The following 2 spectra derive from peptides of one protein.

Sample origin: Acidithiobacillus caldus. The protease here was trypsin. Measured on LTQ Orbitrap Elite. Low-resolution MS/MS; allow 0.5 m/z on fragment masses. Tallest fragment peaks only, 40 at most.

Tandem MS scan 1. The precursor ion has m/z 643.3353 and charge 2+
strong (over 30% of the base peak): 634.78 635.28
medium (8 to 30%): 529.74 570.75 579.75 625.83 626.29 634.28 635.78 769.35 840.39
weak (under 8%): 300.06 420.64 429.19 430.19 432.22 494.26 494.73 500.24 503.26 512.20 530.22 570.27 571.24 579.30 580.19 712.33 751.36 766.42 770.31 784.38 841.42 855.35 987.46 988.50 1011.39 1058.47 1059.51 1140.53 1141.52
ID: QVAFAEHAREK
Confidence: confident
Fragment assignments: {"b4-NH3": 429.19, "b4-NH3+i": 430.19, "y3": 432.22, "y8(2+)": 494.26, "b5-NH3": 500.24, "y4": 503.26, "y9(2+)": 529.74, "y10(2+)": 579.75, "precursor-H2O(2+)": 634.78, "precursor-NH3(2+)": 635.28, "y6-H2O": 751.36, "y6": 769.35, "y6+i": 770.31, "y7": 840.39, "y7+i": 841.42, "y8": 987.46, "y8+i": 988.50, "y9": 1058.47, "y9+i": 1059.51}

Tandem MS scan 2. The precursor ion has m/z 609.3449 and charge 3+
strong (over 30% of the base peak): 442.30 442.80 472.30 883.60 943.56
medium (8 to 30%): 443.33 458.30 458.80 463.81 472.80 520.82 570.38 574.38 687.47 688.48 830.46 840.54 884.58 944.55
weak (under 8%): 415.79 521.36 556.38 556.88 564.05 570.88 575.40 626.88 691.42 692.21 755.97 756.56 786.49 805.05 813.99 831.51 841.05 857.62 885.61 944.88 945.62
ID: ISNIRDMLPVLEQVAK
Confidence: confident
Fragment assignments: {"b7(2+)": 415.79, "y8(2+)": 442.30, "b8(2+)": 472.30, "b9(2+)": 520.82, "b10(2+)": 570.38, "y5": 574.38, "y5+i": 575.40, "b11(2+)": 626.88, "y6": 687.47, "y6+i": 688.48, "y13(2+)": 756.56, "y7": 786.49, "b7": 830.46, "b15(2+)": 840.54, "y8": 883.60, "y8+i": 884.58, "b8": 943.56, "b8+i": 944.55}

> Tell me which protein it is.
Chaperonin GroEL (groEL, A0A1E7YW66).

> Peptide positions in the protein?
QVAFAEHAREK (5-15), ISNIRDMLPVLEQVAK (227-242).

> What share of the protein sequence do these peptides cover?
27 of 549 residues (5%).